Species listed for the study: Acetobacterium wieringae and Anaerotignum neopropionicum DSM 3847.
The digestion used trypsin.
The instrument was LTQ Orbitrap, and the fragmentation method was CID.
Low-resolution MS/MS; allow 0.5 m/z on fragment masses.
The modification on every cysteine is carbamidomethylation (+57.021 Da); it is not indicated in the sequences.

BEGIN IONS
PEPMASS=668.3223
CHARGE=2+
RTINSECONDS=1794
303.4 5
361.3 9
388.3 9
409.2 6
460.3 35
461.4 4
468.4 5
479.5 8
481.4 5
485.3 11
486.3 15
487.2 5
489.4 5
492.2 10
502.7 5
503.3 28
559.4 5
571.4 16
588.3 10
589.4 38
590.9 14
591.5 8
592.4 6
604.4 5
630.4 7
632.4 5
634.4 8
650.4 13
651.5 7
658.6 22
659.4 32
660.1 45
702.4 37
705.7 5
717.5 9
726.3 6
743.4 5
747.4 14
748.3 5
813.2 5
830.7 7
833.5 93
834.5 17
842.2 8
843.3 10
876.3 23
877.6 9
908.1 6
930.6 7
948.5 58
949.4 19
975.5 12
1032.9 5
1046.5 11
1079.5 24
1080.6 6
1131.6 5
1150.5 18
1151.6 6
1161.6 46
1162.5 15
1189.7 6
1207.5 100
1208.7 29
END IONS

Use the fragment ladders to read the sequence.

The neutral mass is 1334.630 Da for the 2+ precursor at m/z 668.3223.

Series: y; read from: C-terminus; start: water plus a proton (19.018):
y? 361.3: +342.3 = a gap (could be R + W, in either order)
y? 460.3: +99.0 = V
y? 589.4: +129.1 = E
y? 702.4: +113.0 = L/I
y? 833.5: +131.1 = M
y? 948.5: +115.0 = D
y? 1079.5: +131.0 = M
y? 1150.5: +71.0 = A
y? 1207.5: +57.0 = G
End of the y ladder to MH+: 128.1 = K/Q

Stepping through the b ions from the N-terminus, beginning from a proton (1.007):
b? 388.3: +387.3 = an unread stretch
b? 503.3: +115.0 = D
b? 634.4: +131.1 = M
b? 747.4: +113.0 = L/I
b? 876.3: +128.9 = E
b? 975.5: +99.2 = V
b? 1046.5: +71.0 = A
b? 1161.6: +115.1 = D
Last b ion to whole peptide (MH+, less water): 156.0 = R

Spectrum assigned to KGAMDMLEVADR (calc. 1334.632 Da). Caveat: nothing in these steps tells L from I or K from Q.

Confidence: very strong, 99%
Peak labels: {"y3 +ADR": 361.3, "y4 +V": 460.3, "y5 +E": 589.4, "y6 +L": 702.4, "y7 +M": 833.5, "y8 +D": 948.5, "y9 +M": 1079.5, "y10 +A": 1150.5, "y11 +G": 1207.5, "y11^2": 604.4, "b4": 388.3, "b5 +D": 503.3, "b6 +M": 634.4, "b7 +L": 747.4, "b8 +E": 876.3, "b9 +V": 975.5, "b10 +A": 1046.5, "b11 +D": 1161.6, "y5-H2O": 571.4, "y8-H2O": 930.6, "y11-H2O": 1189.7, "b5-H2O": 485.3, "b5-NH3": 486.3, "prec-H2O^2": 659.4, "y4 isotope": 461.4, "b5-NH3 isotope": 487.2, "b7 isotope": 748.3, "y7 isotope": 834.5, "y8 isotope": 949.4, "y9 isotope": 1080.6, "y10 isotope": 1151.6, "b11 isotope": 1162.5, "y11 isotope": 1208.7}